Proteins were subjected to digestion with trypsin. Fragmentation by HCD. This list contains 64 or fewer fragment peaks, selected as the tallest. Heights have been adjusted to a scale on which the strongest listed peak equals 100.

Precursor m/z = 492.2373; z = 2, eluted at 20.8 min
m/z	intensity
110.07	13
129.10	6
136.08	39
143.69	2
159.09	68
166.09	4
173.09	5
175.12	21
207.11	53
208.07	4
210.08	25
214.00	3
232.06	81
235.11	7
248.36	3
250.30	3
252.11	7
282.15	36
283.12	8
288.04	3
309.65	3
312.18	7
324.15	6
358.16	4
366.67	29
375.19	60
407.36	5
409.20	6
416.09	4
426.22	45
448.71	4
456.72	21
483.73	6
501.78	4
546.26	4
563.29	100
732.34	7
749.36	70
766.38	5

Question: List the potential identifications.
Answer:
1) AYWHNHR: very high, 99%

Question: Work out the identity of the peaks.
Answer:
- Imm-H, 110.07
- Imm-Y, 136.08
- Imm-W, 159.09
- y1, 175.12
- a2, 207.11
- b2, 235.11
- internal HN, 252.11
- y4 2+, 282.15
- y2, 312.18
- internal WH, 324.15
- y5-NH3 2+, 366.67
- y5 2+, 375.19
- y3-NH3, 409.20
- y3, 426.22
- y6 2+, 456.72
- parent-NH3 2+, 483.73
- y4-NH3, 546.26
- y4, 563.29
- y5-NH3, 732.34
- y5, 749.36

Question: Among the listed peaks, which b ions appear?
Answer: b2.

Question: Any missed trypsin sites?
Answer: There are none.

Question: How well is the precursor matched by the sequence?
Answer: We calculate m/z 492.2334, so the error is +8.0 ppm.

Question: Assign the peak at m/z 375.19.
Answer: That peak, m/z 375.19, is y5 2+: the last 5 residues (WHNHR), charge 2+.